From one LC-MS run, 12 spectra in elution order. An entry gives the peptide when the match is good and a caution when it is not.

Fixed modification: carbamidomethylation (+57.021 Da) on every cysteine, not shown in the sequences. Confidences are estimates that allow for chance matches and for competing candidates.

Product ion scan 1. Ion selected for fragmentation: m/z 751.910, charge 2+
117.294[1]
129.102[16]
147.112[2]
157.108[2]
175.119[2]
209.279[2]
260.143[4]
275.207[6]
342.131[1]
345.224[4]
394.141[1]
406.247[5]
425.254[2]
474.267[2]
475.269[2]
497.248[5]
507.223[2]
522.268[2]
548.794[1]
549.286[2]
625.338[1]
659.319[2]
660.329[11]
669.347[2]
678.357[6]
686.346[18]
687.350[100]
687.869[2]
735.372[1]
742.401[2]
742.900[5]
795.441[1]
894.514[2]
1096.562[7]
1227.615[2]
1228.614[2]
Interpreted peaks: 129.102 -> y1-H2O+, 1096.562 -> b10+, 678.357 -> b12++, 275.207 -> y2+, 406.247 -> y3+, 742.900 -> prec-NH3++, 497.248 -> b4+, 1228.614 -> b11+ isotope, 894.514 -> b8+, 1227.615 -> b11+, 147.112 -> y1+, 742.401 -> prec-H2O++, 669.347 -> b12-H2O++, 548.794 -> b10++, 795.441 -> b7+, 625.338 -> b5+
Best hit: RPQDKVAVSDMKK selected as M+1
Est. probability: 0.99
Lower-ranked matches: nothing close
Explained intensity: 29% | Bond coverage: 7 of 12 | Residues the ladder does not order: R1-D4, V6-A7, S9-D10

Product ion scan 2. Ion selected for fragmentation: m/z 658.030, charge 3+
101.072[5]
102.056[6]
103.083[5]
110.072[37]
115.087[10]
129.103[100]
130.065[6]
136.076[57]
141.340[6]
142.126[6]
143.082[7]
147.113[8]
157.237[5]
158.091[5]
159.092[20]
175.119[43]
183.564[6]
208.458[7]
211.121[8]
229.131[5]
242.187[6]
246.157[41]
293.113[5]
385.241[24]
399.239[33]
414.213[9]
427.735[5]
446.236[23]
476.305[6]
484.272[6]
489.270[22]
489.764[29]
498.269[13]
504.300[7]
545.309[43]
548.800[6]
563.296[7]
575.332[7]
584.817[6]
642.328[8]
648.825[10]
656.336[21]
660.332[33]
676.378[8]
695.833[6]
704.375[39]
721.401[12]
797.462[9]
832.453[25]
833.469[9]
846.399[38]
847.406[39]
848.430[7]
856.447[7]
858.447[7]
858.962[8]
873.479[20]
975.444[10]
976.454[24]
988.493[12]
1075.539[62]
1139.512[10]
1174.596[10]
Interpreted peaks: 1075.539 -> y10+, 136.076 -> immonium Y, 175.119 -> y1+, 110.072 -> immonium H, 399.239 -> b7++, 656.336 -> y12++, 873.479 -> y8+, 988.493 -> y9+, 1174.596 -> y11+, 115.087 -> a2+, 648.825 -> b12-H2O++, 414.213 -> internal-LYH, 797.462 -> b7+, 858.447 -> y15++, 856.447 -> y8-NH3+, 143.082 -> b2+, 102.056 -> immonium E, 158.091 -> y1-NH3+
Best hit: AALKLYHVSDSEGNLVVR selected as M+1
Est. probability: 0.90
Lower-ranked matches: nothing close
Explained intensity: 34% | Bond coverage: 8 of 17 | Residues the ladder does not order: K4-Y6, S11-V17

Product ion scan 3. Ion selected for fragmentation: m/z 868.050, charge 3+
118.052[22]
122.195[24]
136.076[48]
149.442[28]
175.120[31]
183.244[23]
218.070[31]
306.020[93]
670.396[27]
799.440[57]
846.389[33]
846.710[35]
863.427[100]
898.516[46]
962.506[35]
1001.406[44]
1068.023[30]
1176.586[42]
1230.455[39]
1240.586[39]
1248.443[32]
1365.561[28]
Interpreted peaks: 863.427 -> y7+, 136.076 -> immonium Y, 1001.406 -> b9+, 1176.586 -> y10-CH4SO+, 1240.586 -> y10+, 1230.455 -> b11-H2O+, 962.506 -> y8+, 846.389 -> y7-NH3+, 1248.443 -> b11+, 175.120 -> y1+, 670.396 -> y6-CH4SO+
Best hit: LRGDDEEGECSIDYVEM[+15.9949]AVNKR selected as M+1
Est. probability: 0.60
Lower-ranked matches: something unlisted (confidence 0.40)

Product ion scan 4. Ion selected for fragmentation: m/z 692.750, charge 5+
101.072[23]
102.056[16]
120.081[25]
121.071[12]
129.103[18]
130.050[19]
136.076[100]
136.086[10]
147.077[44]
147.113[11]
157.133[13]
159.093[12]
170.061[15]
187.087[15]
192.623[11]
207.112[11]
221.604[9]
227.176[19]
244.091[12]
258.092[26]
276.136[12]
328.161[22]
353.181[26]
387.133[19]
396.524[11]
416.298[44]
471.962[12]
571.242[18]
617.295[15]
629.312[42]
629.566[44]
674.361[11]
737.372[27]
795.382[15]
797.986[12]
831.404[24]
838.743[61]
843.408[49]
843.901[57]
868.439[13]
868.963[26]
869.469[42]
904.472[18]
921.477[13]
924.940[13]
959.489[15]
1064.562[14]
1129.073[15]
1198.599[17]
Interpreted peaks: 136.076 -> immonium Y, 838.743 -> y21+++, 416.298 -> y3+, 869.469 -> y15++ isotope, 868.963 -> y15++, 120.081 -> immonium F, 831.404 -> b8+, 101.072 -> a2+, 328.161 -> b4+, 387.133 -> internal-PCE, 904.472 -> y8+, 129.103 -> y1-H2O+, 102.056 -> immonium E, 1129.073 -> y19++, 1064.562 -> y18++, 147.113 -> y1+
Best hit: GAQAIFNELPCEYVEPHELKEVSQTGDLRK selected as M+2
Est. probability: 0.85
Lower-ranked matches: something unlisted (confidence 0.15)
Explained intensity: 42% | Bond coverage: 9 of 29 | Residues the ladder does not order: G1-A4, I5-E8, P10-C11, Y13-E15, P16-V22, S23-D27, L28-R29

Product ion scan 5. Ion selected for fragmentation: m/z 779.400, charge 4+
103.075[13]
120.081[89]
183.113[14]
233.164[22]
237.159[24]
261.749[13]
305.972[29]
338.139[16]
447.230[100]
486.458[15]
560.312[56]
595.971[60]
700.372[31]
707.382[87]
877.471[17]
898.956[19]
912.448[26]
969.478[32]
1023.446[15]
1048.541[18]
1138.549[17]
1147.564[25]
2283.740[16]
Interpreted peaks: 447.230 -> y4+, 120.081 -> immonium F, 707.382 -> y6+, 560.312 -> y5+, 912.448 -> b16++, 1048.541 -> y10+, 1138.549 -> b21-NH3++
Best hit: VVSRELEEETGLHTGWIQNGGLFIASNR selected as M+2
Est. probability: 0.45
Lower-ranked matches: VVSRELEEETGLHTGWIQ[+0.9840]NGGLFIASNR selected as M+1 (confidence 0.10); VVSRELEEETGLHTGWIQN[+0.9840]GGLFIASNR selected as M+1 (confidence 0.05); something unlisted (confidence 0.40)

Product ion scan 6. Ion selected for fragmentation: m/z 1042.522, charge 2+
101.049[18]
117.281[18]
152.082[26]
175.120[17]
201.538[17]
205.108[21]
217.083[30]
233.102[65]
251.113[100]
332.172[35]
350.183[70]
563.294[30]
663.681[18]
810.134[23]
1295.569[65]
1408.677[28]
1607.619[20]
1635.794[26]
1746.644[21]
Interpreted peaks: 251.113 -> b2+, 350.183 -> b3+, 233.102 -> b2-H2O+, 1295.569 -> y11+, 332.172 -> b3-H2O+, 563.294 -> b5+, 1408.677 -> y12+, 152.082 -> a1+, 1635.794 -> y14+, 175.120 -> y1+
Best hit: [+42.0106]-HAVVNLINYQDDAELATR
Est. probability: 0.40
Lower-ranked matches: something unlisted (confidence 0.60)

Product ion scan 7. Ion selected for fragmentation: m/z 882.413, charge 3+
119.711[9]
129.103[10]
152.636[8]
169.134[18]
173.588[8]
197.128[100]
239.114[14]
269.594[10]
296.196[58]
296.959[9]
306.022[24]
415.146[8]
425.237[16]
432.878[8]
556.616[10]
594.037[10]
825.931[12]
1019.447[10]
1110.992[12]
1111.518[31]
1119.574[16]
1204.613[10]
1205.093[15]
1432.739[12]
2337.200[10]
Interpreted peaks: 197.128 -> b2+, 296.196 -> b3+, 169.134 -> a2+, 425.237 -> b4+, 1110.992 -> y19++, 1432.739 -> y12+, 415.146 -> internal-PSDD
Best hit: [+26.0157]-LGVEPSDDDCVSVQHVCTIVSFR
Est. probability: 0.40
Lower-ranked matches: something unlisted (confidence 0.60)

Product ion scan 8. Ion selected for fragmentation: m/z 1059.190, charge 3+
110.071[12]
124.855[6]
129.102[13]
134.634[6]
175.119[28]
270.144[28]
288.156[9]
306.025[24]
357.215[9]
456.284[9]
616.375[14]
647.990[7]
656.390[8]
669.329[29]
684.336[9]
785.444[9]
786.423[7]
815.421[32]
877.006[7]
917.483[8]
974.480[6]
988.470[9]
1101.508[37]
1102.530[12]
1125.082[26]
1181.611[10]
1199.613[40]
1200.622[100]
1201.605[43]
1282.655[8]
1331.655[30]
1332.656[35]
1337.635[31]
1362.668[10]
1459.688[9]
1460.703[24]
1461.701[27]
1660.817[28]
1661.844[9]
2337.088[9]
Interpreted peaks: 1101.508 -> y10+, 815.421 -> y7+, 1337.635 -> y12+, 669.329 -> y12++, 175.119 -> y1+, 270.144 -> b3-H2O+, 1125.082 -> y21++, 110.071 -> immonium H, 1181.611 -> y22++, 1362.668 -> y25++, 288.156 -> b3+, 1282.655 -> y24++
Best hit: SSLYCSDIGKLVGCAIIHVNGDSPEEVVR selected as M+1
Est. probability: 0.90
Lower-ranked matches: nothing close
Explained intensity: 33% | Bond coverage: 9 of 28 | Residues the ladder does not order: S1-L3, S6-D7, G9-I17, H18-V19, N20-D22, S23-V28

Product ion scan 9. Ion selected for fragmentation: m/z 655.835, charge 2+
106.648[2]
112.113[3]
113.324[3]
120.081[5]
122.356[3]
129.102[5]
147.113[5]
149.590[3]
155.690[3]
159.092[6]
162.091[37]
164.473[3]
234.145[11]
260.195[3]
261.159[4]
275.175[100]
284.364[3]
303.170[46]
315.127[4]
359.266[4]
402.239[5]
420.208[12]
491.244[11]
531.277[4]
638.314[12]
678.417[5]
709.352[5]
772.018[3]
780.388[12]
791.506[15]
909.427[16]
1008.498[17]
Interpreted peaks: 275.175 -> a2+, 303.170 -> b2+, 1008.498 -> y10+, 909.427 -> y9+, 638.314 -> y6+, 420.208 -> y4+, 780.388 -> y8+, 234.145 -> y2+, 491.244 -> y5+, 402.239 -> b3+, 120.081 -> immonium F, 709.352 -> y7+, 147.113 -> y1+, 129.102 -> y1-H2O+, 531.277 -> b4+, 112.113 -> a1+
Best hit: [+26.0157]-LYVEAAFAGESK
Est. probability: 0.80
Lower-ranked matches: something unlisted (confidence 0.20)

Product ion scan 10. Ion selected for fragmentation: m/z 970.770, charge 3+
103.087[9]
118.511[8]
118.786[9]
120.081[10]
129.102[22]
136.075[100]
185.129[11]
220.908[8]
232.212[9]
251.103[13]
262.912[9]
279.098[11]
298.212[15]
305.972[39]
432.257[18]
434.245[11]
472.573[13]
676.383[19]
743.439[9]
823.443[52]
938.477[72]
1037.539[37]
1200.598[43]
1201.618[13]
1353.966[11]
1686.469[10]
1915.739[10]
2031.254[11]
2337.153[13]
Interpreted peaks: 136.075 -> immonium Y, 938.477 -> y8+, 823.443 -> y7+, 1200.598 -> y10+, 1037.539 -> y9+, 676.383 -> y6+, 432.257 -> y4+, 120.081 -> immonium F
Best hit: YYECTGIYKEACTAYVDFMISVAR
Est. probability: 0.90
Lower-ranked matches: nothing close
Explained intensity: 57% | Bond coverage: 6 of 23 | Specificity: one end was not made by the enzyme | Residues the ladder does not order: Y1-A14, M19-I20, S21-R24

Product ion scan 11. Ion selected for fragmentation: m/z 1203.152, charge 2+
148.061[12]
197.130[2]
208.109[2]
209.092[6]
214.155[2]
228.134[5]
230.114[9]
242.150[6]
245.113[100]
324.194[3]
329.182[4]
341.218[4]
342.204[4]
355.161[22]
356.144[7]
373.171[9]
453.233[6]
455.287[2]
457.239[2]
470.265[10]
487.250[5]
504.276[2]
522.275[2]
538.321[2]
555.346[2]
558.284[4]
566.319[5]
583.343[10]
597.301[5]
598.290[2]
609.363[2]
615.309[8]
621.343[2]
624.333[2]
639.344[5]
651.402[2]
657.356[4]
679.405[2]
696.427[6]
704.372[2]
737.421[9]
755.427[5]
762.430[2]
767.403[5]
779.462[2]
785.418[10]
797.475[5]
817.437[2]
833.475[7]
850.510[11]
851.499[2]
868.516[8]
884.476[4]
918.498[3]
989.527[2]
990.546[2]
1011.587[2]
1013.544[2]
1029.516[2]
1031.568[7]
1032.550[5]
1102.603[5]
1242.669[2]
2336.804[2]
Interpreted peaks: 737.421 -> b8-H2O+, 755.427 -> b8+, 918.498 -> b9+, 989.527 -> b10+
Best hit: TGKALNLGYALDYAQRYIFVK selected as M+1
Est. probability: 0.25
Lower-ranked matches: GTAGGLLSSLEGLKMRPSLLM[+15.9949]TR selected as M+1 (confidence 0.25); something unlisted (confidence 0.50)

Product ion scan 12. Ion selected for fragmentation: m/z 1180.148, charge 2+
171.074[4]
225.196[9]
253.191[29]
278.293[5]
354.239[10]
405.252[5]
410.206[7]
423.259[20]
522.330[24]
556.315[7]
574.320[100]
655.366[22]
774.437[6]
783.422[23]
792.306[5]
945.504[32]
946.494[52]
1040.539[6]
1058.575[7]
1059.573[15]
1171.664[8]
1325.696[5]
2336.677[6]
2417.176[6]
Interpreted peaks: 574.320 -> y6+, 946.494 -> b8+, 945.504 -> y10+, 253.191 -> b2+, 522.330 -> b5-H2O+, 783.422 -> b7+, 655.366 -> b6+, 423.259 -> b4-H2O+, 1059.573 -> b9+, 354.239 -> b3+, 225.196 -> a2+, 1171.664 -> y12+, 556.315 -> y6-H2O+, 1058.575 -> y11+, 774.437 -> y8+
Best hit: [+26.0157]-ILTSVDQYLELIGNSLPGTTAK
Est. probability: 0.90
Lower-ranked matches: nothing close
Explained intensity: 88% | Bond coverage: 11 of 21 | Residues the ladder does not order: I1-L2, S4-D6, G13-N14, S15-L16, P17-K22

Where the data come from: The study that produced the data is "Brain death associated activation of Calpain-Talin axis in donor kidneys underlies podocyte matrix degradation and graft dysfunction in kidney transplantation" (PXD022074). Source species: Homo sapiens. Conditions of this sample: run type: fraction series; material: kidney cortex biopsy, pooled; fraction: gel slice 08. Digest: trypsin. The mass spectrometer used for acquisition was Q Exactive HF.